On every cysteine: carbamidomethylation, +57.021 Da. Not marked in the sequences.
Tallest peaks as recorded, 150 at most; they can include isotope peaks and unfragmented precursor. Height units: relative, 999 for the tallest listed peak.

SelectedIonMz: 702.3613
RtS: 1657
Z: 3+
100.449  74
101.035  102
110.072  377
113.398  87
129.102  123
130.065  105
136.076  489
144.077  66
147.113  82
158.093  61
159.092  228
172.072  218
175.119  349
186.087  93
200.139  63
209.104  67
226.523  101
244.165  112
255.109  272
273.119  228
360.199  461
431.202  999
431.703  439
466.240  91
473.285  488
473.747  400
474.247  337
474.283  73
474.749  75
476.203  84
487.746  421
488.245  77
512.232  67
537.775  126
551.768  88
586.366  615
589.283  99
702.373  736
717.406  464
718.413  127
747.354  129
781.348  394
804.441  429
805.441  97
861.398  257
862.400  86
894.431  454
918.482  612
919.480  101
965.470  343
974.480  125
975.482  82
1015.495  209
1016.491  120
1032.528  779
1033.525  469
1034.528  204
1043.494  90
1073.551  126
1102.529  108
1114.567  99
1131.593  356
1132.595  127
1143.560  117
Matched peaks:
* 101.035 = b1+
* 110.072 = imm(H)
* 144.077 = a2+
* 158.093 = y1-NH3+
* 172.072 = b2+
* 175.119 = y1+
* 186.087 = GQ internal
* 255.109 = b3-H2O+
* 273.119 = b3+
* 360.199 = y3+
* 431.202 = b8++
* 431.703 = b8++ iso1
* 473.285 = y4+
* 476.203 = SHHN internal
* 487.746 = b9++
* 488.245 = b9++ iso1
* 586.366 = y5+
* 717.406 = y6+
* 718.413 = y6+ iso1
* 747.354 = b7+
* 804.441 = y7+
* 805.441 = y7+ iso1
* 861.398 = b8+
* 862.400 = b8+ iso1
* 918.482 = y8+
* 919.480 = y8+ iso1
* 974.480 = b9+
* 975.482 = b9+ iso1
* 1015.495 = y9-NH3+
* 1016.491 = y9-NH3+ iso1
* 1032.528 = y9+
* 1033.525 = y9+ iso1
* 1034.528 = y9+ iso2
* 1073.551 = b10+
* 1114.567 = y10-NH3+
* 1131.593 = y10+
* 1132.595 = y10+ iso1
Peptide call: (+43.01)-GATLSHHNIVNNSMLIGQR (very likely)
PTMs: carbamylation on the N-terminus
Chemical formula: C87H145N31O28S
Calculated monoisotopic mass: 2104.0596 Da
Precursor error: +1.2 ppm
From protein: Medium-chain acyl-CoA ligase ACSF2, mitochondrial (Acsf2, Q8VCW8)
Neutral mass: 2104.062 Da
Order not fixed by the main ion series: L4-H7, G17-Q18

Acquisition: The sample was sourced from Mus musculus. Recorded for this sample: strain: NIH3T3; material: cell lysate; extract: biotinylated 20(S)-hydroxycholesterol probe pulldown. Digested with trypsin. Fragmentation by HCD.